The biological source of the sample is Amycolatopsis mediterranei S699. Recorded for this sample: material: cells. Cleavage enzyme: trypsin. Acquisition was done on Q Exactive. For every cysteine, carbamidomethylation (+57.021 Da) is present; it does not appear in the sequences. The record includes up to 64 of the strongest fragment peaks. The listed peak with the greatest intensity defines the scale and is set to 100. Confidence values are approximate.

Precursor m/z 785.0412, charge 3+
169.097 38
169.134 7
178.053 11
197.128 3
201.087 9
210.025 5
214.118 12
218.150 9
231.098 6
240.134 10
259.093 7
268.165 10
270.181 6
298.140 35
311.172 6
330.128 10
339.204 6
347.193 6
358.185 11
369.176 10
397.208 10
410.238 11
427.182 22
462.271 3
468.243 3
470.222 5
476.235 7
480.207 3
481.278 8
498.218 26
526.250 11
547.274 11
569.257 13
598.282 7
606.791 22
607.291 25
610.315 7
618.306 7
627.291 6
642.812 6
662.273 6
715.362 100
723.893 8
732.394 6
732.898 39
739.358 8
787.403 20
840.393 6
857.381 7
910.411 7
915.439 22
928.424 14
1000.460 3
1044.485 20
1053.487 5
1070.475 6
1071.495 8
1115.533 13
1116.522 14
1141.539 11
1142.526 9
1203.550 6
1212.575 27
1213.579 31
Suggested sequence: AAAPVAEETTEAPAEEAPAAEEAK (high)
Modified residues: none
Theoretical neutral mass: 2352.0969 Da
Explained intensity: 74%
Bonds covered: 16 of 23
Protein match: Large ribosomal subunit protein bL17 (rplQ, A0A9R0NRD0)
Residues: 139-162
Species: Amycolatopsis mediterranei
Neutral mass: 2352.102 Da
Order not fixed by the main ion series: T9-A12, E16-A17, A23-K24
Peak identities: y2 218.150, y3 347.193, y4 476.235, y5 547.274, y6 618.306, y7 715.362, y7^2+ 358.185, y9 915.439, y10 1044.485, y11 1115.533, y12 1212.575, y12^2+ 606.791, b3 214.118, b4 311.172, b5 410.238, b6 481.278, b7 610.315, b8 739.358, b12 1141.539, y12-NH3^2+ 598.282, internal-AP 169.097, internal-PV-CO 169.134, internal-PV 197.128, internal-AE 201.087, internal-ET 231.098, internal-AAP 240.134, internal-EE 259.093, internal-APV 268.165, internal-EAP 298.140, internal-AEE 330.128, internal-AAPV 339.204, internal-EAPA 369.176, internal-PVAE 397.208, internal-PAEE 427.182, internal-PAEEA 498.218, internal-PVAEE 526.250, internal-PAAEEA 569.257, y12^2+ isotope 607.291, y12 isotope 1213.579